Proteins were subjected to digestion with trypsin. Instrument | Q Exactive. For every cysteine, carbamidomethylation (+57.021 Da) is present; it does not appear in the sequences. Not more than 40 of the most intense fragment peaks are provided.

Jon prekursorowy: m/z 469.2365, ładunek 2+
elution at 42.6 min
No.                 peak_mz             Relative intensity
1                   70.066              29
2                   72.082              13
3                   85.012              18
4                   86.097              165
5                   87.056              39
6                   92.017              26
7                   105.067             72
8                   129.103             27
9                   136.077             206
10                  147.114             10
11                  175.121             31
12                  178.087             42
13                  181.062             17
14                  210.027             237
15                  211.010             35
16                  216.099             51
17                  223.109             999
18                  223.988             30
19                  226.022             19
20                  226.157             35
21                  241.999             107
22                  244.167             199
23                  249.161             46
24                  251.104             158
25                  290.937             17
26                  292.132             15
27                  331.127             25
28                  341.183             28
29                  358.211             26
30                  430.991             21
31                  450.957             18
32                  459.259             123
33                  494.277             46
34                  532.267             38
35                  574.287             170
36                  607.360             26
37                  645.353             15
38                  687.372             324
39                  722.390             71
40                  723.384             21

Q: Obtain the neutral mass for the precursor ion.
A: 936.458 Da, where the mass equals 2 times (m/z − 1.00728).

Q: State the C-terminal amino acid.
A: Lysine, symbol K.

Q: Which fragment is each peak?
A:
mz,ion
147.114,y1 +K
244.167,y2 +P
358.211,y3 +N
459.259,y4 +T
574.287,y5 +D
687.372,y6 +L
251.104,b2 +SY
129.103,y1-H2O
226.157,y2-H2O
341.183,y3-NH3
223.109,a2
216.099,internal-TN
331.127,internal-DTN
70.066,imm. P
86.097,imm. L/I
87.056,imm. N
136.077,imm. Y

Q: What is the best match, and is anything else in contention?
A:
- SYLDTNPK [almost certain]